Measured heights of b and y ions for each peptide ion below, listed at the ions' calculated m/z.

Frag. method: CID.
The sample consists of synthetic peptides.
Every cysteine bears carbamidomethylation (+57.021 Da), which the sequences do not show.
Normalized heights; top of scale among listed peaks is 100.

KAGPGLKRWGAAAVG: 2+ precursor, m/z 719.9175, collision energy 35
246.145	1	y3
257.161	1	b3
317.182	1	y4
354.214	1	b4
388.219	1	y5
394.214	1	y8++
411.235	1	b5
445.241	1	y6
458.262	1	y9++
497.801	4	b9++
514.804	1	y10++
524.319	4	b6
526.312	2	b10++
543.314	1	y11++
561.830	5	b11++
591.841	4	y12++
597.349	13	b12++
620.352	29	y13++
631.320	2	y7
632.867	52	b13++
652.414	4	b7
655.870	25	y14++
682.401	100	b14++
787.421	8	y8
808.515	3	b8
915.516	8	y9
994.594	4	b9
1028.600	2	y10
1051.616	1	b10
1085.621	1	y11
1122.653	1	b11
1182.674	5	y12
1193.690	1	b12
1239.696	4	y13
1264.727	1	b13
1310.733	2	y14

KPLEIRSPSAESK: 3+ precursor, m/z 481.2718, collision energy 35
147.113	1	y1
170.123	1	b3++
182.097	1	y3++
226.155	1	b2
234.145	16	y2
261.132	1	y5++
291.186	1	b5++
309.658	1	y6++
339.239	1	b3
353.174	1	y7++
363.187	1	y3
369.237	1	b6++
412.753	1	b7++
431.225	1	y8++
434.225	1	y4
461.279	1	b8++
468.282	5	b4
487.767	8	y9++
504.795	1	b9++
521.257	1	y5
540.314	3	b10++
552.288	2	y10++
581.366	1	b5
604.835	26	b11++
608.830	11	y11++
618.309	1	y6
648.351	9	b12++
657.357	100	y12++
705.341	1	y7
737.467	1	b6
824.499	1	b7
861.442	1	y8
974.527	1	y9
1008.584	1	b9
1103.569	1	y10

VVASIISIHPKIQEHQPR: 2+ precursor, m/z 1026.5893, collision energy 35
357.213	1	b4
400.230	1	y3
470.297	2	b5
509.308	1	b10++
537.289	10	y4
566.815	1	y9++
583.381	1	b6
629.898	1	b12++
635.344	4	y10++
666.332	5	y5
670.413	1	b7
691.886	1	y11++
735.402	11	y12++
783.497	1	b8
791.944	8	y13++
794.390	11	y6
826.978	1	b15++
848.486	3	y14++
891.007	3	b16++
892.002	10	y15++
907.474	9	y7
920.556	24	b9
927.521	8	y16++
939.533	2	b17++
977.055	4	y17++
1017.609	7	b10
1035.569	4	y8
1132.622	100	y9
1145.704	3	b11
1258.788	2	b12
1269.681	68	y10
1382.765	9	y11
1386.847	4	b13
1469.797	15	y12
1515.889	6	b14
1582.881	9	y13
1652.948	4	b15
1695.965	1	y14
1781.007	6	b16
1782.997	1	y15
1878.060	1	b17

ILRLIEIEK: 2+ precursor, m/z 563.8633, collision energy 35
227.175	2	b2
276.155	12	y2
305.226	1	b5++
316.187	1	y5++
369.747	2	b6++
383.277	7	b3
389.239	35	y3
426.289	2	b7++
450.779	3	y7++
490.811	4	b8++
496.361	5	b4
507.321	5	y8++
518.282	10	y4
609.445	20	b5
631.366	5	y5
738.487	96	b6
744.450	8	y6
851.571	70	b7
900.551	4	y7
980.614	100	b8
1013.635	1	y8

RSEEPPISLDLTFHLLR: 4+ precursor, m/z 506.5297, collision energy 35
175.119	1	y1
180.120	1	y4+++
187.095	1	b3++
201.147	1	y3++
229.143	1	y5+++
244.140	2	b2
251.616	1	b4++
262.826	1	y6+++
269.677	2	y4++
288.203	1	y2
300.143	9	b5++
300.520	9	y7+++
343.211	2	y5++
348.669	36	b6++
373.183	9	b3
376.557	1	y9+++
393.735	4	y6++
401.287	3	y3
405.211	9	b7++
405.568	19	y10+++
443.263	1	y11+++
448.727	6	b8++
450.277	7	y7++
475.614	9	y12+++
502.226	8	b4
507.964	1	y13+++
538.346	3	y4
541.611	1	b14+++
550.979	1	y14+++
562.783	1	b10++
564.332	7	y9++
579.305	1	b15+++
593.993	4	y15+++
599.278	20	b5
607.848	100	y10++
619.325	1	b11++
623.004	2	y16+++
664.390	23	y11++
669.849	1	b12++
685.414	3	y5
696.331	1	b6
712.917	36	y12++
743.383	1	b13++
761.443	3	y13++
786.462	2	y6
809.415	4	b7
825.964	1	y14++
896.447	1	b8
899.546	1	y7
1014.573	1	y8
1124.558	1	b10
1127.657	1	y9
1214.689	1	y10

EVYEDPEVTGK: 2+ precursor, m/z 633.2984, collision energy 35
204.134	6	y2
229.118	7	b2
267.150	1	y5++
305.182	47	y3
315.676	1	y6++
373.190	1	y7++
392.182	3	b3
404.250	18	y4
437.711	1	y8++
519.243	72	y9++
521.224	6	b4
533.293	4	y5
568.777	2	y10++
630.346	1	y6
636.251	1	b5
733.304	1	b6
745.373	100	y7
862.346	1	b7
874.415	48	y8
961.415	10	b8
1037.479	52	y9
1062.463	4	b9
1119.484	1	b10
1136.547	1	y10

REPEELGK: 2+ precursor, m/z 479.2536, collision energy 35
147.113	11	y1
204.134	34	y2
286.151	23	b2
288.155	3	y5++
317.218	62	y3
321.148	1	b5++
336.682	8	y6++
377.690	6	b6++
383.204	9	b3
401.203	16	y7++
406.201	16	b7++
446.261	40	y4
512.246	32	b4
575.304	10	y5
641.289	100	b5
672.356	24	y6
754.373	62	b6
801.399	14	y7
811.394	54	b7